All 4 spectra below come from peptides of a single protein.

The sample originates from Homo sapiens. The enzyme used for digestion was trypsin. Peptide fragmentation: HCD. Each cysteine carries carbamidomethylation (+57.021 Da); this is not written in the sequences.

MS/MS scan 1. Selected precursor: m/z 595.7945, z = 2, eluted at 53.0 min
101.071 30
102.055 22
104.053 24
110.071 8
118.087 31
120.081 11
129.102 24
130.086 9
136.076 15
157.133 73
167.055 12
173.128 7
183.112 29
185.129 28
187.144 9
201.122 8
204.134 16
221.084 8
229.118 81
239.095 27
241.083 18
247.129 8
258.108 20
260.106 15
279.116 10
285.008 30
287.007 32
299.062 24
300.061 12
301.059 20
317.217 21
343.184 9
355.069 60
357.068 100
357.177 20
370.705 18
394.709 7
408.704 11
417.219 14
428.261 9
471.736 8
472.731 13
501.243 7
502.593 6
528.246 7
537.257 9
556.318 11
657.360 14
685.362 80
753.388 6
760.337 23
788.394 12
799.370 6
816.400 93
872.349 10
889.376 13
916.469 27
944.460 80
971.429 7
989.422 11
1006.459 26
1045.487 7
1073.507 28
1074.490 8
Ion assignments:
- y1 +V, 118.087
- y2 +E, 247.129
- y8, 1006.459
- b2 +AL, 185.129
- b4 +SR, 428.261
- b5 +Q, 556.318
- b6 +E, 685.362
- b6^2, 343.184
- b7 +M, 816.400
- b7^2, 408.704
- b8 +Q, 944.460
- b8^2, 472.731
- b9 +E, 1073.507
- b9^2, 537.257
- y2-H2O, 229.118
- y3-H2O, 357.177
- y8-NH3, 989.422
- b7-NH3, 799.370
- b9-H2O^2, 528.246
- a2, 157.133
- a8, 916.469
- internal LS-CO, 173.128
- internal LS-H2O, 183.112
- internal LS, 201.122
- internal QE, 258.108
- internal MQ, 260.106
- internal SRQE, 501.243
- imm(Q), 101.071
- imm(E), 102.055
- imm(M), 104.053
Candidate sequences:
1) ALSRQEMQEV: firm

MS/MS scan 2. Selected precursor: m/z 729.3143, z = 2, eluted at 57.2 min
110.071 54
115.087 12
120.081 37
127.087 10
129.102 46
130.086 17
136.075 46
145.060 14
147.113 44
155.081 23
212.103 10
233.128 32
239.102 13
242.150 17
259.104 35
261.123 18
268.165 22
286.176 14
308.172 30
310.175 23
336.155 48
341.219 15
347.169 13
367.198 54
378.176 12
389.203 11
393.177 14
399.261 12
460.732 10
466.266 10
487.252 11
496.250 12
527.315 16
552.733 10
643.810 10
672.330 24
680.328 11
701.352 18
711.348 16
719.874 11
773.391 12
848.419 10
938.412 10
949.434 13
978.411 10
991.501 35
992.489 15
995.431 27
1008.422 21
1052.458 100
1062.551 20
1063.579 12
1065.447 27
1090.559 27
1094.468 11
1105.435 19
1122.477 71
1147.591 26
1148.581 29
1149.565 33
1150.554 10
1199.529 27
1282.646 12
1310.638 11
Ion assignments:
- y2 +YG, 239.102
- y3 +P, 336.155
- y4 +G, 393.177
- y9, 938.412
- y10 +G, 995.431
- y11 +G, 1052.458
- y12 +F, 1199.529
- b2 +SG, 145.060
- b3 +N, 259.104
- b10, 1008.422
- b11 +G, 1065.447
- b12 +G, 1122.477
- y10-NH3, 978.411
- b12-NH3, 1105.435
- b12-H2O^2, 552.733
- internal GGP, 212.103
- imm(F), 120.081
- imm(Y), 136.075
Candidate sequences:
1) SGNFGGSRNMGGPYG: firm

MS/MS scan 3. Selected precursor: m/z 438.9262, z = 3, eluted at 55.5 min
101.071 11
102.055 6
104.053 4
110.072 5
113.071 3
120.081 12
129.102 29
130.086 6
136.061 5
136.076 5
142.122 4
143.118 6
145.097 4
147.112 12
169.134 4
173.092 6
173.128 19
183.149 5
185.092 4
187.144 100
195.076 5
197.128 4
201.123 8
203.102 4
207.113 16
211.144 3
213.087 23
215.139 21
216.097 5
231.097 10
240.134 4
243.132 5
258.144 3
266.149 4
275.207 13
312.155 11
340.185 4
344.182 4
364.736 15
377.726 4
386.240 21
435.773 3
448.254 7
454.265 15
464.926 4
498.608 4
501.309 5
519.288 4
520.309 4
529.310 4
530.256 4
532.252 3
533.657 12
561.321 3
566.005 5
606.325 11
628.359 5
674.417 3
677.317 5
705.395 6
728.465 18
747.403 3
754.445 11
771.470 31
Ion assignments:
- y1 +K, 147.112
- y2 +K, 275.207
- y5 +LER[Deamidated], 674.417
- y6 +P, 771.470
- y6^2, 386.240
- y7^2 +V, 435.773
- b2 +TL, 215.139
- b3 +E, 344.182
- y1-H2O, 129.102
- y1-NH3, 130.086
- y6-NH3^2, 377.726
- b2-H2O, 197.128
- a2, 187.144
- internal PLE, 340.185
- imm(E), 102.055
Candidate sequences:
1) TLETVPLER[Deamidated]KK: good

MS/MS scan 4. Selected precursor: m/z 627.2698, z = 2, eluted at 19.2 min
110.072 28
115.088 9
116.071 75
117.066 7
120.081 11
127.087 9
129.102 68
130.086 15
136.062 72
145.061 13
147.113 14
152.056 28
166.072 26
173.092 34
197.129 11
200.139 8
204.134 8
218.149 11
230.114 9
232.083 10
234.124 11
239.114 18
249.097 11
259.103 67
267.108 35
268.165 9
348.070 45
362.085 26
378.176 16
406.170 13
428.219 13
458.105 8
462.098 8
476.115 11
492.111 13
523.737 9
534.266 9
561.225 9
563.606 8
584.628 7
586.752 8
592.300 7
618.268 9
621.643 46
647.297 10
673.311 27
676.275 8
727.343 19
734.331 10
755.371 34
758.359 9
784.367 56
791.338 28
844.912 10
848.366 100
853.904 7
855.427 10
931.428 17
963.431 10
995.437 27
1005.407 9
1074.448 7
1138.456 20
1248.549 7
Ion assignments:
- y1 +P, 116.071
- y2 +G, 173.092
- y3 +G, 230.114
- y6 +RNM[Oxidation], 647.297
- y7 +S, 734.331
- y8 +G, 791.338
- y9 +G, 848.366
- y10 +F, 995.437
- b2 +SG, 145.061
- b3 +N, 259.103
- b4 +F, 406.170
- b12, 1138.456
- y8-CH4SO, 727.343
- y9-CH4SO, 784.367
- b12-NH3^2, 561.225
- a2, 117.066
- a4, 378.176
- parent-H2O^2, 618.268
- imm(F), 120.081
Candidate sequences:
1) SGNFGGSRNM[Oxidation]GGP: firm

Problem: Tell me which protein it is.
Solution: Heterogeneous nuclear ribonucleoproteins A2/B1 (HNRNPA2B1, P22626).

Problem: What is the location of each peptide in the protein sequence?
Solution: TLETVPLERKK (4-14), ALSRQEMQEV (187-196), SGNFGGSRNMGGP (318-330), SGNFGGSRNMGGPYG (318-332).

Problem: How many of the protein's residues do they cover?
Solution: Together they cover 36 out of 353 residues (10%).